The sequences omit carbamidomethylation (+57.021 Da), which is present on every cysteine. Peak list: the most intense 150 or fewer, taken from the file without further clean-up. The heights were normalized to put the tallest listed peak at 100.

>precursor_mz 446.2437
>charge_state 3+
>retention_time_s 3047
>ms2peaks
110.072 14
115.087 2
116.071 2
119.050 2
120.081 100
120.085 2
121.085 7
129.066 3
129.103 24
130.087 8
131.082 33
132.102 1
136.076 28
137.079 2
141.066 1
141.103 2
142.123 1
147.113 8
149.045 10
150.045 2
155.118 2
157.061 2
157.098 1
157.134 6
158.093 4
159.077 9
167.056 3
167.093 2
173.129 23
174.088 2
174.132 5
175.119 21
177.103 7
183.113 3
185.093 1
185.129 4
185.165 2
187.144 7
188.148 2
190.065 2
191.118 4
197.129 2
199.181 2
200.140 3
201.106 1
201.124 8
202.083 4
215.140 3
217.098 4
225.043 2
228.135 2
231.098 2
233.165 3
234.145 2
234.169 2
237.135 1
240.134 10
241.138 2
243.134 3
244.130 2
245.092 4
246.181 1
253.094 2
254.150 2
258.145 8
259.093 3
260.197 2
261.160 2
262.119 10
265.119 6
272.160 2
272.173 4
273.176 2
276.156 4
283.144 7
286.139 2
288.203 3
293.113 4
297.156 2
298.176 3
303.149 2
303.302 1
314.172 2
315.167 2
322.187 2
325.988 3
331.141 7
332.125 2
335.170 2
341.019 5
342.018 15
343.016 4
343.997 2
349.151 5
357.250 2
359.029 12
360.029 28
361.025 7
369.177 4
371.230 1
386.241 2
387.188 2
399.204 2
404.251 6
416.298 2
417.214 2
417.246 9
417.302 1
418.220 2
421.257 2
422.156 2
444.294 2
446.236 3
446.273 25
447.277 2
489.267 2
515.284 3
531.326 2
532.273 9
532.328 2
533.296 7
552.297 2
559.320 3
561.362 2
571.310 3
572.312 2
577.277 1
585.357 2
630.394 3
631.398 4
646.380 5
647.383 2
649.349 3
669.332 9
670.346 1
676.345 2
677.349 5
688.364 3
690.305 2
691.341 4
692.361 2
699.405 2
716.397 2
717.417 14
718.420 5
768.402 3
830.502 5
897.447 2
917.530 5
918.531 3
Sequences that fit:
1. SAFNSIAIEKEK: 0.99
Formula: C59H97N15O20
Calculated monoisotopic mass: 1335.7034 Da
Mass error: +4.4 ppm
Bond coverage: 9 of 11
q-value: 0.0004
From protein: Oxysterol-binding protein-related protein 6 (Osbpl6, Q8BXR9)
Residues the ladder does not order: S1-A2, F3-N4
Ion assignments: 120.08 imm(F); 121.09 imm(F) M+1; 129.10 y1-18; 130.09 y1-17; 131.08 a2; 141.07 b2-18; 147.11 y1; 159.08 b2; 254.15 int. SIA-18; 258.15 y2-18; 272.16 int. SIA; 276.16 y2; 297.16 int. NSI-18; 314.17 int. AIE; 315.17 int. NSI; 331.14 int. FNS-18; 349.15 int. FNS; 369.18 int. EKE-18; 371.23 int. IEK; 386.24 y3-18; 387.19 int. EKE; 404.25 y3; 515.28 y4-18; 533.30 y4; 646.38 y5; 647.38 y5 M+1; 691.34 b7; 699.41 y6-18; 717.42 y6; 718.42 y6 M+1; 830.50 y7; 917.53 y8; 918.53 y8 M+1

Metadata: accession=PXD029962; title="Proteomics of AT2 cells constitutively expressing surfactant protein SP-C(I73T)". The sample under study is from Mus musculus. Conditions of this sample: strain: C57BL/6J; material: isolated lung alveolar type 2 cells; genotype: wild type (WT/CreERT). The sample was digested using trypsin. Run on Q Exactive HF, fragmented with HCD.